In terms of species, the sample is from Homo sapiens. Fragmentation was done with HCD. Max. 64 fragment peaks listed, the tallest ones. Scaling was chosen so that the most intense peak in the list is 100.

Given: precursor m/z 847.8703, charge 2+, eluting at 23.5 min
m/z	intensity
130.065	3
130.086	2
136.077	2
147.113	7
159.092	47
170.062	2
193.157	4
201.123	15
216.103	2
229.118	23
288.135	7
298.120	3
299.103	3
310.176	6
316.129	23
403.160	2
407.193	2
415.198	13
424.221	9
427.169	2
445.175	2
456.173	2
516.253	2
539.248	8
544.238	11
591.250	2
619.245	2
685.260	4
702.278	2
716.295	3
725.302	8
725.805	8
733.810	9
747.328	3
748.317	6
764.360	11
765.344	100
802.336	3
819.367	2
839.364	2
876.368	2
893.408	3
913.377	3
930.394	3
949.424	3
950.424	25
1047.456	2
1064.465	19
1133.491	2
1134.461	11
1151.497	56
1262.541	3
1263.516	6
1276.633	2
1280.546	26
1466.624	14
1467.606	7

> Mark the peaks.
y1 147.113 | y2 310.176 | y3 424.221 | y4 539.248 | y6 765.344 | y7 893.408 | y8 950.424 | y9 1064.465 | y10 1151.497 | y11 1280.546 | y12 1466.624 | y12++ 733.810 | b2 229.118 | b3 415.198 | b4 544.238 | b7 802.336 | b8 930.394 | y1-NH3 130.086 | y3-NH3 407.193 | y6-H2O 747.328 | y6-NH3 748.317 | y7-NH3 876.368 | y10-H2O 1133.491 | y10-NH3 1134.461 | y11-H2O 1262.541 | y11-NH3 1263.516 | y12-NH3++ 725.302 | b8-NH3 913.377 | a2 201.123 | prec-NH3++ 839.364 | int EW-CO 288.135 | int EW-H2O 298.120 | int EW 316.129 | int WES 403.160 | int EWE 445.175 | int PEN(deam)N 456.173 | imm. Y 136.077 | imm. W 159.092 | y12-NH3++ 13C 725.805

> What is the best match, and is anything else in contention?
#1 VEWESNGQPEN(deam)NYK [0.98]

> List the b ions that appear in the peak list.
b2, b3, b4, b7 and b8.

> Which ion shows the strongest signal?
The peak at m/z 765.344 is assigned to y6, which represents the last 6 residues (PENNYK), charge 1+.

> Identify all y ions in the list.
y1, y2, y3, y4, y6, y7, y8, y9, y10, y11 and y12.